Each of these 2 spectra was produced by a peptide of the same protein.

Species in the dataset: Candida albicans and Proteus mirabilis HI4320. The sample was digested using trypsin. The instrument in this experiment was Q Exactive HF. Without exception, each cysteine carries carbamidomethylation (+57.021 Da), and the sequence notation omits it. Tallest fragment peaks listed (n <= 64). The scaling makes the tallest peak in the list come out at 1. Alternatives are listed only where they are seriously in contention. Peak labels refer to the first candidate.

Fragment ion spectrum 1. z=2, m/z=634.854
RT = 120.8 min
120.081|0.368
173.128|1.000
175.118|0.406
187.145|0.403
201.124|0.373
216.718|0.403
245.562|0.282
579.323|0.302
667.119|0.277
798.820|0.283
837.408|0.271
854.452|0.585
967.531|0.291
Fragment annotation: 175.118 (y1 +R) | 579.323 (y4 +QIY) | 854.452 (y6 +FQ) | 967.531 (y7 +L) | 201.124 (b2 +SL) | 173.128 (a2) | 120.081 (F immonium)
Leading candidate: SLTLFQQIYR
Confidence: 99%

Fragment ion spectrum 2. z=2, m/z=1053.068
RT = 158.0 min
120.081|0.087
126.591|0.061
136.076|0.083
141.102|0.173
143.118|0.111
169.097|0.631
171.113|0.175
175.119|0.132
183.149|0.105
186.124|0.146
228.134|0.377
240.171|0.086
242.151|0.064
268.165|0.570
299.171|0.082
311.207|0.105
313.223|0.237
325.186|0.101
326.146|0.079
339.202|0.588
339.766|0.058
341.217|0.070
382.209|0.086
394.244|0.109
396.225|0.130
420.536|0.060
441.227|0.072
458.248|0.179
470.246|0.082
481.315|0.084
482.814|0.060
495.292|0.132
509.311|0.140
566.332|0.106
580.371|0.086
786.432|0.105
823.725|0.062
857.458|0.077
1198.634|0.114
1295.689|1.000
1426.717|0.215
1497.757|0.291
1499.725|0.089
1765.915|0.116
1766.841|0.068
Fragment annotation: 175.119 (y1 +R) | 458.248 (y3 +PW) | 786.432 (y6 +SIQ) | 857.458 (y7 +A) | 1198.634 (y11) | 1295.689 (y12 +P) | 1426.717 (y13 +M) | 1497.757 (y14 +A) | 171.113 (b2 +IG) | 228.134 (b3 +G) | 341.217 (b4 +L) | 509.311 (b6 +PA) | 441.227 (y3-NH3) | 143.118 (a2) | 313.223 (a4) | 481.315 (a6) | 141.102 (int. PA-CO) | 169.097 (int. PA) | 242.151 (int. IQ) | 268.165 (int. GLP) | 299.171 (int. NLA) | 325.186 (int. GGLP) | 326.146 (int. PGGN) | 339.202 (int. IQP) | 470.246 (int. PAVAM)
Leading candidate: IGGLPAVAMPGGNLASIQPWR
Confidence: 99%

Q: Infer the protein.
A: Carbamoyltransferase HypF (hypF, B4EXU0, Proteus mirabilis).

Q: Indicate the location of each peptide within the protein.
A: SLTLFQQIYR (447-456), IGGLPAVAMPGGNLASIQPWR (545-565).

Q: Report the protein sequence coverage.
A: A total of 31 of 766 residues (4%).